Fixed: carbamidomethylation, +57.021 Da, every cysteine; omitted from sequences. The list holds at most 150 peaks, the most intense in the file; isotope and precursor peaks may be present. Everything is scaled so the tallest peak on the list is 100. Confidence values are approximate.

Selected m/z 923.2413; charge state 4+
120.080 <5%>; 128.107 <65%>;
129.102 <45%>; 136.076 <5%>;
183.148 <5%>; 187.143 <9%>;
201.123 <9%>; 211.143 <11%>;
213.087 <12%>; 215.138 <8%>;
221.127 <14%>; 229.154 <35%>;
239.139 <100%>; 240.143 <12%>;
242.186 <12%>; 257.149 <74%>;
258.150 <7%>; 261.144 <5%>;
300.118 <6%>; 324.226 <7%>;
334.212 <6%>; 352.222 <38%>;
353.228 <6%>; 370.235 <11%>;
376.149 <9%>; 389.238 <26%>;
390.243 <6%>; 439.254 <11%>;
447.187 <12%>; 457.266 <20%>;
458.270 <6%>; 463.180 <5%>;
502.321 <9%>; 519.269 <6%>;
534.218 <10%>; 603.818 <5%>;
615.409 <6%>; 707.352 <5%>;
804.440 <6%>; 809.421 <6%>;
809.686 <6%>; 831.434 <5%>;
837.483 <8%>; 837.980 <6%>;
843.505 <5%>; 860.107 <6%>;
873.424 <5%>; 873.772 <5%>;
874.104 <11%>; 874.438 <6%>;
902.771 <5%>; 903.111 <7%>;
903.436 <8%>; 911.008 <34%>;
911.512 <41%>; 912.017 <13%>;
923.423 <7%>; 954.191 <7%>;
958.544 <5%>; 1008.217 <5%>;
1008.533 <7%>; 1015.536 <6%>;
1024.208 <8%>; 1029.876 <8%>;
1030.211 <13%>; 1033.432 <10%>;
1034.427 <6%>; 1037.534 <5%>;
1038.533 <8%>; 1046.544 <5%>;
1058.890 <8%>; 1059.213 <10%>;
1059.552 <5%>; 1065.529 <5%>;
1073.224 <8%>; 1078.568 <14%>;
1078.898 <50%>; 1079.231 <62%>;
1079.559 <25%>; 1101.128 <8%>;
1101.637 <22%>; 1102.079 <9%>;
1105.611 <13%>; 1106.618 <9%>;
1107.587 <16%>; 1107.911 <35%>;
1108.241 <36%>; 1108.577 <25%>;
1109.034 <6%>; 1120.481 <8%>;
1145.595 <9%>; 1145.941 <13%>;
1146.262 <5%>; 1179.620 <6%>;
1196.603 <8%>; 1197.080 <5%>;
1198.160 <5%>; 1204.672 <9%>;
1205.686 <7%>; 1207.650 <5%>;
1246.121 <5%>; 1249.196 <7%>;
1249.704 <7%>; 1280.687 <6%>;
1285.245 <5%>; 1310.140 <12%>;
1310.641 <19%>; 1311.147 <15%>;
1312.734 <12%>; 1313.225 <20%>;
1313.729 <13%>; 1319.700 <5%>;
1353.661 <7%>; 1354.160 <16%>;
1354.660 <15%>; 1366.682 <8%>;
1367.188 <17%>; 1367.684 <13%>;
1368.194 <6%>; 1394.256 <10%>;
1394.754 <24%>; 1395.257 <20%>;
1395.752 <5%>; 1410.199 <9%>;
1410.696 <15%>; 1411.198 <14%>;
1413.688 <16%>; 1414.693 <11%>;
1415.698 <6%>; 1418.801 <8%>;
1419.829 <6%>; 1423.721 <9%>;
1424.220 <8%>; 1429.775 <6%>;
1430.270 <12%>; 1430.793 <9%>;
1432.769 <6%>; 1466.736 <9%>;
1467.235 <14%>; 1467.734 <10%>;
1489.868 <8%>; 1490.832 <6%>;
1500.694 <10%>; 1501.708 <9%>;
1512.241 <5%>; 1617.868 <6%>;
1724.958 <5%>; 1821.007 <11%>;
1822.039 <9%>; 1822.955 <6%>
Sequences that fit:
1. [Acetyl]-LTISPDYAYGATGHPGIIPPHATLVFDVELLKLE	0.99
Mass error: -0.9 ppm | Share of listed intensity explained: 56% | Observed mass: 3688.936 Da | Stretches of unproven order: L1-T2, P5-Y7, G10-T12, G13-H14, P15-I18, P19-H21, T23-L24, V28-E29, L33-E34
Assigned peaks: 120.08: imm(F) | 128.11: a1 | 136.08: imm(Y) | 183.15: int(IP-CO) | 187.14: int(TI-CO) | 201.12: int(IS) | 211.14: int(IP) | 213.09: int(PD) | 215.14: int(TI) | 229.15: a2 | 239.14: b2-H2O | 240.14: b2-H2O isotope | 242.19: int(LK) | 257.15: b2 | 258.15: b2 isotope | 261.14: y2 | 300.12: int(SPD) | 324.23: int(IIP) | 352.22: b3-H2O | 353.23: b3-H2O isotope | 370.24: b3 | 376.15: int(PDY) | 389.24: y3 | 390.24: y3 isotope | 439.25: b4-H2O | 447.19: int(PDYA) | 457.27: b4 | 458.27: b4 isotope | 463.18: int(SPDY) | 502.32: y4 | 615.41: y5 | 843.51: y7 | 911.01: y16^2+ | 911.51: y16^2+ isotope | 912.02: y16^2+ 2nd isotope | 958.54: y8 | 1078.57: y30^3+ | 1078.90: y30^3+ isotope | 1079.23: y30^3+ 2nd isotope | 1079.56: y30^3+ 3rd isotope | 1101.13: y20^2+ | 1105.61: y9 | 1106.62: y9 isotope | 1107.59: y31^3+ | 1198.16: y22^2+ | 1204.67: y10 | 1205.69: y10 isotope | 1312.73: y25^2+ | 1313.23: y25^2+ isotope | 1313.73: y25^2+ 2nd isotope | 1366.68: b26^2+ | 1367.19: b26^2+ isotope | 1367.68: b26^2+ 2nd isotope | 1368.19: b26^2+ 3rd isotope | 1394.26: y26^2+ | 1394.75: y26^2+ isotope | 1395.26: y26^2+ 2nd isotope | 1395.75: y26^2+ 3rd isotope | 1418.80: y12 | 1429.78: y27^2+ | 1430.27: y27^2+ isotope | 1489.87: y13 | 1821.01: y16

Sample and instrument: Organism(s): Homo sapiens. Fragmentation by HCD.